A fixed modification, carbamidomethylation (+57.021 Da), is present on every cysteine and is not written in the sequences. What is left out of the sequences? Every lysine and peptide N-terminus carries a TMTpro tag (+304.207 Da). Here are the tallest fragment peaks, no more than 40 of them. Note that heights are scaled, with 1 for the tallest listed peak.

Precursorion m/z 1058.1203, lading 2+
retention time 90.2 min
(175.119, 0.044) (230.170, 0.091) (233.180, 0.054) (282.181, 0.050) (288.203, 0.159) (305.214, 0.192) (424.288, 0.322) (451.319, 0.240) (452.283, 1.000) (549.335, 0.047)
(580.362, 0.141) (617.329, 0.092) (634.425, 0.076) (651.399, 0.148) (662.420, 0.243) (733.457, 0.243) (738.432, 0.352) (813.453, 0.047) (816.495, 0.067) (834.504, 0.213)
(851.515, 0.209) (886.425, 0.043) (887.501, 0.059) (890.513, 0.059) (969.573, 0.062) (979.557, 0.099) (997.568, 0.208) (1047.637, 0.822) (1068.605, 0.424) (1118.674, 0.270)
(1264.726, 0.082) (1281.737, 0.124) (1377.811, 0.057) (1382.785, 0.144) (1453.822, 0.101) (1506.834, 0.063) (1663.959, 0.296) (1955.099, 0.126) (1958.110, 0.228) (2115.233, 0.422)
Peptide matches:
  FPLATYAPVISAEK, 99%
PTMs: only the fixed ones; Molecular formula: C88[13C]14H161N17[15N]4O26; Error: -0.6 ppm; Backbone bonds with an ion: 12 of 13
Fragment annotation:
internal-PLA	282.18
whole tag	305.21
a1	424.29
y1	451.32
b1	452.28
b2	549.34
y2	580.36
internal-PLATYA	617.33
a3	634.43
y3	651.40
b3	662.42
b4	733.46
y4	738.43
b5-H2O	816.50
b5	834.50
y5	851.52
a6	969.57
b6-H2O	979.56
b6	997.57
y7	1047.64
b7	1068.61
y8	1118.67
b9	1264.73
y9	1281.74
b10	1377.81
y10	1382.79
y11	1453.82
y13	1663.96
precursor	2115.23

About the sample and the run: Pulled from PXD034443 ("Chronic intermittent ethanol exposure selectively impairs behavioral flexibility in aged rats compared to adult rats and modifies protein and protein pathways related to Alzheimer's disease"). Organism(s): Rattus norvegicus. Sample conditions: material: hippocampus; time: aged (70 weeks old at start); tmt mix: ethanol gavage and water gavage rats; fraction: 19. Peptides were generated by digestion with trypsin. The data come from Q Exactive HF.